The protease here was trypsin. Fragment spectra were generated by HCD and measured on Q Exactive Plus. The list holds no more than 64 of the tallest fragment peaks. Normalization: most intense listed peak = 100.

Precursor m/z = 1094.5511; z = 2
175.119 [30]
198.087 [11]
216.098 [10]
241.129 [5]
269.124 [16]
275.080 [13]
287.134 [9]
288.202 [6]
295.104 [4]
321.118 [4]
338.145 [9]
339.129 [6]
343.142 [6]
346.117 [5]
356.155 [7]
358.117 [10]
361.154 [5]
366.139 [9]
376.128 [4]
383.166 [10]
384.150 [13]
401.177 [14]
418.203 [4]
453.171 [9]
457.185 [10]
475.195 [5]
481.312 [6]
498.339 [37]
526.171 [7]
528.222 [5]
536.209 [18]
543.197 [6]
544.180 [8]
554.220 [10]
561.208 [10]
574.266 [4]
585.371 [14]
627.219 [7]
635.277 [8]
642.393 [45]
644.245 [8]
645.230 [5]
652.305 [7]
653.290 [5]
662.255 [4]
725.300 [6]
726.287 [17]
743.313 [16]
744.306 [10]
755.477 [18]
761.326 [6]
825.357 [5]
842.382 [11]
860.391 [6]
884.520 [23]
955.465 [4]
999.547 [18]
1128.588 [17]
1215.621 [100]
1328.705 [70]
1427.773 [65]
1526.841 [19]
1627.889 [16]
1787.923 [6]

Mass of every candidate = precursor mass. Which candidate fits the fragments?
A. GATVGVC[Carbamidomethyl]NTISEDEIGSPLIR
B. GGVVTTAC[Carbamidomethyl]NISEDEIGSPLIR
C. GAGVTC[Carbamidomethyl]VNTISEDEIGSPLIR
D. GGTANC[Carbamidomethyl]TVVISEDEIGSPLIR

Answer: D

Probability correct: 99%
Fragment assignments: 1215.621 -> y11; 1328.705 -> y12; 1427.773 -> y13; 642.393 -> y6; 498.339 -> y4; 175.119 -> y1; 884.520 -> y8; 1526.841 -> y14; 755.477 -> y7; 999.547 -> y9; 1128.588 -> y10; 743.313 -> b8-H2O; 269.124 -> b4-H2O; 1627.889 -> y15; 401.177 -> b5; 585.371 -> y5; 275.080 -> internal NC[Carbamidomethyl]; 384.150 -> b5-NH3; 198.087 -> b3-H2O; 842.382 -> b9-H2O; 561.208 -> b6; 383.166 -> b5-H2O; 358.117 -> internal NC[Carbamidomethyl]T-H2O; 216.098 -> b3; 287.134 -> b4; 544.180 -> b6-NH3; 644.245 -> b7-H2O; 860.391 -> b9; 543.197 -> b6-H2O; 481.312 -> y4-NH3; 1787.923 -> y16; 761.326 -> b8; 288.202 -> y2; 343.142 -> internal C[Carbamidomethyl]TV-H2O; 361.154 -> internal C[Carbamidomethyl]TV; 346.117 -> internal ANC[Carbamidomethyl]; 645.230 -> b7-NH3; 475.195 -> internal NC[Carbamidomethyl]TV; 662.255 -> b7; 376.128 -> internal NC[Carbamidomethyl]T; 955.465 -> b10-H2O